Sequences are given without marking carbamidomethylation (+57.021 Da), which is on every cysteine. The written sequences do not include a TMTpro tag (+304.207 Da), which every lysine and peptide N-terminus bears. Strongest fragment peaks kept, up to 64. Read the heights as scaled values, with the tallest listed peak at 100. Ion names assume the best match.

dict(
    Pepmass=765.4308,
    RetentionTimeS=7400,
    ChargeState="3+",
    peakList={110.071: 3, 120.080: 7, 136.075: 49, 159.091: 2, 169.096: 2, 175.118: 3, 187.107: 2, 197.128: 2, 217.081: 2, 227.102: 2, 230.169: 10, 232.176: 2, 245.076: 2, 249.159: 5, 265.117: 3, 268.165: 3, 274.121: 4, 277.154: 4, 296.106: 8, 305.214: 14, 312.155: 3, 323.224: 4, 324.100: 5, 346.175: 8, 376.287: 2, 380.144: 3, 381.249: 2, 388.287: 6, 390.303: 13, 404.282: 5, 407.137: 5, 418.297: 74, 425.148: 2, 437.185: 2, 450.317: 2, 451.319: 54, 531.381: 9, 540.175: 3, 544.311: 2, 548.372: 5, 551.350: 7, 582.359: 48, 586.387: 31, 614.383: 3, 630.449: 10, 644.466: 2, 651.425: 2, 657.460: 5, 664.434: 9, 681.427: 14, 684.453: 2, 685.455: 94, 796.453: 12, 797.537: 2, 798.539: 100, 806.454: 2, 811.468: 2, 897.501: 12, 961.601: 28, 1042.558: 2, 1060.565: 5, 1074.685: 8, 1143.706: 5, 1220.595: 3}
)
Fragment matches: y1 at 451.319, y2 at 582.359, y3 at 681.427, y4 at 796.453, y5 at 897.501, y6 at 1060.565, y7 at 1220.595, b1 at 418.297, b3 at 586.387, b4 at 685.455, b5 at 798.539, b6 at 961.601, b7 at 1074.685, y6-H2O at 1042.558, a1 at 390.303, a4 at 657.460, int. PA at 169.096, int. TD at 217.081, int. LY-CO at 249.159, int. YT at 265.117, int. PAV at 268.165, int. LC at 274.121, int. LY at 277.154, int. CY-CO at 296.106, int. CY at 324.100, int. YTD at 380.144, int. PAVL at 381.249, int. CYT-H2O at 407.137, int. CYT at 425.148, int. YLC at 437.185, int. CYTD at 540.175, int. PAVLY at 544.311, Imm-Y at 136.075, whole tag at 305.214
Peptide candidates:
1) IPAVLYLCYTDVMK - 99%
Modifications: only the fixed ones | Formula: C94[13C]14H174N18[15N]4O27S2 | Calculated monoisotopic mass: 2293.2711 Da | Mass error: -0.2 ppm | Intensity explained: 83% | Bonds covered: 12 of 13 | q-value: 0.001 | Protein: Proteasome assembly chaperone 1 (Psmg1, Q9JK23) | Order not fixed by the main ion series: P2-A3

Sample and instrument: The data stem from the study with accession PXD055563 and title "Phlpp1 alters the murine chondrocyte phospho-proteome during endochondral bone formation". The biological material was derived from Mus musculus. The sample: material: chondrocytes; extract: total protein (unenriched); fraction: 12. Enzyme: trypsin. Instrument of acquisition: Orbitrap Fusion Lumos.